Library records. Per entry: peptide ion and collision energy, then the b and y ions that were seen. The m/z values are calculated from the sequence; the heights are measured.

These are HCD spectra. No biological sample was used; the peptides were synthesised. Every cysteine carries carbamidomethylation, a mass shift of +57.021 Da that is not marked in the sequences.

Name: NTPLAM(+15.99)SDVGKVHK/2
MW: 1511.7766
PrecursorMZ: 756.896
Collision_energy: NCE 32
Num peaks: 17
147.113 102 y1+
216.098 134 b2+
284.172 140 y2+
383.240 13 y3+
508.763 14 y9++
544.282 114 y10++
568.357 88 y5+
600.824 44 y11++
649.350 999 y12++
667.425 89 y6+
699.874 81 y13++
782.452 28 y7+
869.484 135 y8+
1016.519 158 y9+
1087.556 179 y10+
1200.641 24 y11+
1297.693 153 y12+

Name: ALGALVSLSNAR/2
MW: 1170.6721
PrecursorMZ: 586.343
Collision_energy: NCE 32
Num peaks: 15
175.119 120 y1+
185.128 406 b2+
242.150 561 b3+
246.156 33 y2+
313.187 476 b4+
360.199 66 y3+
426.271 145 b5+
447.231 224 y4+
525.340 43 b6+
560.315 167 y5+
647.347 999 y6+
746.416 914 y7+
859.500 524 y8+
930.537 57 y9+
987.558 495 y10+

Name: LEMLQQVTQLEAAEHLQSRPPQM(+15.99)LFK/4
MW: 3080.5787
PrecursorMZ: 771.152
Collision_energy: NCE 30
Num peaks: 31
147.113 94 y1+
243.134 999 b2+
294.181 43 y2+
374.174 381 b3+
390.210 20 y6++
487.258 79 b4+
560.303 17 y9++
590.310 36 y15+++
615.317 40 b5+
624.332 31 y10++
633.324 31 y16+++
680.874 32 y11++
682.359 27 y5+
743.376 102 b6+
749.403 134 y12++
780.411 87 y20+++
813.925 85 y13++
823.097 88 y21+++
842.444 32 b7+
843.436 30 b22+++
849.443 137 y14++
876.465 131 y7+
884.962 183 y15++
917.972 138 b16++
949.483 328 y16++
1006.025 198 y17++
1070.054 125 y18++
1071.550 36 b9+
1120.578 325 y19++
1170.112 144 y20++
1234.142 40 y21++

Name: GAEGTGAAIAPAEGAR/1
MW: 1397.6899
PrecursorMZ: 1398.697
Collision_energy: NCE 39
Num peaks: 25
129.066 94 b2+
175.119 814 y1+
246.156 87 y2+
258.108 228 b3+
303.178 999 y3+
315.130 66 b4+
416.178 107 b5+
432.220 109 y4+
473.199 40 b6+
503.257 46 y5+
544.236 124 b7+
600.310 449 y6+
615.273 183 b8+
671.347 239 y7+
728.357 40 b9+
784.431 72 y8+
799.394 22 b10+
855.468 62 y9+
896.447 6 b11+
926.505 44 y10+
983.527 87 y11+
1084.575 23 y12+
1141.596 214 y13+
1270.639 10 y14+
1341.676 7 y15+

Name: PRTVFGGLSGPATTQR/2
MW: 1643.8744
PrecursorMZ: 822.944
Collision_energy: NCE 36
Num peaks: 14
175.119 999 y1+
254.161 551 b2+
458.256 132 b9++
601.346 140 b5+
730.384 209 y7+
774.418 143 y15++
817.416 416 y8+
828.473 147 b8+
972.526 493 b10+
987.522 219 y10+
1044.543 931 y11+
1140.616 144 b12+
1191.612 775 y12+
1391.728 440 y14+

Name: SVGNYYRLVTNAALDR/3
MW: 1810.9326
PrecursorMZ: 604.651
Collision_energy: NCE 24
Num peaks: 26
175.119 31 y1+
187.108 178 b2+
244.129 23 b3+
330.177 11 y6++
358.172 19 b4+
380.701 26 y7++
403.230 30 y3+
420.704 17 b7++
474.267 77 y4+
477.246 31 b8++
521.235 11 b5+
526.780 24 b9++
545.304 46 y5+
564.828 13 y10++
577.304 47 b10++
646.359 95 y11++
659.347 66 y6+
669.844 27 b12++
727.891 90 y12++
760.395 148 y7+
784.913 86 y13++
813.423 999 y14++
819.418 22 b15++
840.400 37 b7+
953.484 36 b8+
1052.552 23 b9+

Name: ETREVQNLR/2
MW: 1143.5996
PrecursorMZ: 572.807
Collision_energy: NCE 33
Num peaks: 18
175.119 249 y1+
231.098 13 b2+
288.203 39 y2+
372.188 12 b6++
387.199 44 b3+
402.246 66 y3+
429.209 18 b7++
457.762 44 y7++
485.751 9 b8++
508.286 999 y8++
516.241 42 b4+
530.305 176 y4+
615.310 46 b5+
629.373 168 y5+
743.368 79 b6+
758.416 192 y6+
857.411 142 b7+
970.495 91 b8+

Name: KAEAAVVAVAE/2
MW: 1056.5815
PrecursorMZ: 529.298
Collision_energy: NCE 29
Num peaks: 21
148.060 568 y1+
200.139 7 b2+
219.098 989 y2+
285.666 3 b6++
318.166 81 y3+
329.182 14 b3+
335.200 187 b7++
370.719 606 b8++
389.203 31 y4+
400.219 25 b4+
420.253 168 b9++
455.771 22 b10++
471.256 65 b5+
488.271 20 y5+
570.325 231 b6+
587.340 5 y6+
658.377 4 y7+
669.393 374 b7+
740.430 999 b8+
839.499 589 b9+
910.536 123 b10+